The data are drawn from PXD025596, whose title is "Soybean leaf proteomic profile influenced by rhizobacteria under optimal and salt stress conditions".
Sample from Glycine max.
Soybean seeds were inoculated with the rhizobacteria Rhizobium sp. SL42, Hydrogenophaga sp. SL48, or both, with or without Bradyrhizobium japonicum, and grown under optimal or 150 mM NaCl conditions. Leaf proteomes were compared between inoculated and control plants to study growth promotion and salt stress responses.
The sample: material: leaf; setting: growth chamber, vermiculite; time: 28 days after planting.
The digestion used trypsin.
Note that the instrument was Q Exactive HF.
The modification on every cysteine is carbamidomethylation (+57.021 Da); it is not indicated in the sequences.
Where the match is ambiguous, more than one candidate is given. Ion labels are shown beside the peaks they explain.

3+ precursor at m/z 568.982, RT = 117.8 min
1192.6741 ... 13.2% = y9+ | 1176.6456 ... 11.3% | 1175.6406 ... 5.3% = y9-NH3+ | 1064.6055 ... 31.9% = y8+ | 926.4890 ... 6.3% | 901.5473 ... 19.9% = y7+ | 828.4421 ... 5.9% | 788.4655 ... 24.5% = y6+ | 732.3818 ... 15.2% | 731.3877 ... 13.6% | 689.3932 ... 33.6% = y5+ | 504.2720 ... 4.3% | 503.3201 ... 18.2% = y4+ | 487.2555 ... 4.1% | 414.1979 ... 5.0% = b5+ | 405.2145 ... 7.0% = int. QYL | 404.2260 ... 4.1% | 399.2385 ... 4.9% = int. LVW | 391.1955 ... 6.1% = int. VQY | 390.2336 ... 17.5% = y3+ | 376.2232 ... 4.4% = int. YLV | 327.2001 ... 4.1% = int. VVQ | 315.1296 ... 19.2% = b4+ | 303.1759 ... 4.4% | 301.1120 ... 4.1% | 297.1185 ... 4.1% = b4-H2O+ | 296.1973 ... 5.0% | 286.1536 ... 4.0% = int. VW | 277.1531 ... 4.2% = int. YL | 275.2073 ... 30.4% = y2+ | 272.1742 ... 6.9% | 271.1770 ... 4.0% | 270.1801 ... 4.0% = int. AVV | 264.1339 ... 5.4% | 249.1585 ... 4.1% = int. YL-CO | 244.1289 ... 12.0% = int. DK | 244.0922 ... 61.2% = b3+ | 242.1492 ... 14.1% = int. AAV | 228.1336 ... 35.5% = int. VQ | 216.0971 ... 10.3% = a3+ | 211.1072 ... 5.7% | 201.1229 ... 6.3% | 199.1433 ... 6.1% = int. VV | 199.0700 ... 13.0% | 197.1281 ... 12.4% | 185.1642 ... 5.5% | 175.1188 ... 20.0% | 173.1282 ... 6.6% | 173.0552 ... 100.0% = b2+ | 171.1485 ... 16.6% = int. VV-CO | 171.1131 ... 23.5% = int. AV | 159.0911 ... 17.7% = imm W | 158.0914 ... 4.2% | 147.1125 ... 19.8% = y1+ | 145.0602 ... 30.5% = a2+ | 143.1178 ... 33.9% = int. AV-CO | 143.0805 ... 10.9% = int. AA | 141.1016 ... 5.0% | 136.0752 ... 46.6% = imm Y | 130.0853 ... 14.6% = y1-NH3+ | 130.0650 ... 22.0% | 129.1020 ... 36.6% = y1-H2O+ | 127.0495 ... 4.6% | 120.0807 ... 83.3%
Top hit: DGAAVVQYLVWLDKK, 99%
Calculated monoisotopic mass: 1703.9247 Da; Explained intensity: 73%; Bonds covered: 13 of 14; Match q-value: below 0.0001; Neutral mass: 1703.924 Da; Order not fixed by the main ion series: D1-G2